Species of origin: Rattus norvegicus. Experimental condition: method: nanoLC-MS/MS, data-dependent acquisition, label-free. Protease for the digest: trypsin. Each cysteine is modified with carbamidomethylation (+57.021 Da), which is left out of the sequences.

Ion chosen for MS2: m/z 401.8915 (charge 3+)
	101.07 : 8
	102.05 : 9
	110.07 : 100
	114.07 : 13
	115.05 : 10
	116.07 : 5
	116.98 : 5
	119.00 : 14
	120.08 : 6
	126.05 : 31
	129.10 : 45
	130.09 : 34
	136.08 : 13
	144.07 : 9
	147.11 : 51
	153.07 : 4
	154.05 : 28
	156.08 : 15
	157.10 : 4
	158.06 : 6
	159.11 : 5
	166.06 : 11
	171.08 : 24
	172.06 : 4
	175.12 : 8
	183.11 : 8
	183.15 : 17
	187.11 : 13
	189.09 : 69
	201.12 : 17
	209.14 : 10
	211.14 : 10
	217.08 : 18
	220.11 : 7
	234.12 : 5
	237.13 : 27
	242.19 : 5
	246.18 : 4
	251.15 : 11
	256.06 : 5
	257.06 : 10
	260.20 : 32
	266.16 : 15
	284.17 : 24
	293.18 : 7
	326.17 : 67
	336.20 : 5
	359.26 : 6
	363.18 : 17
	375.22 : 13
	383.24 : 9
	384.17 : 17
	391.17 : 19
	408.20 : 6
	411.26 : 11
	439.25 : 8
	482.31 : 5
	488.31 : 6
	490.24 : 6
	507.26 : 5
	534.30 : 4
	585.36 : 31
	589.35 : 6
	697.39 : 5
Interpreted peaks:
* 147.11 = y1
* 284.17 = y2
* 383.24 = y3
* 482.31 = y4
* 697.39 = y6
* 158.06 = b1
* 408.20 = b3
* 507.26 = b4
* 129.10 = y1-H2O
* 130.09 = y1-NH3
* 266.16 = y2-H2O
* 391.17 = b3-NH3
* 490.24 = b4-NH3
* 336.20 = internal VVH
* 101.07 = imm. Q
* 110.07 = imm. H
Best candidate: [Carbamyl]-NLHVSQVVHK, probability 70% / none of these, probability 30%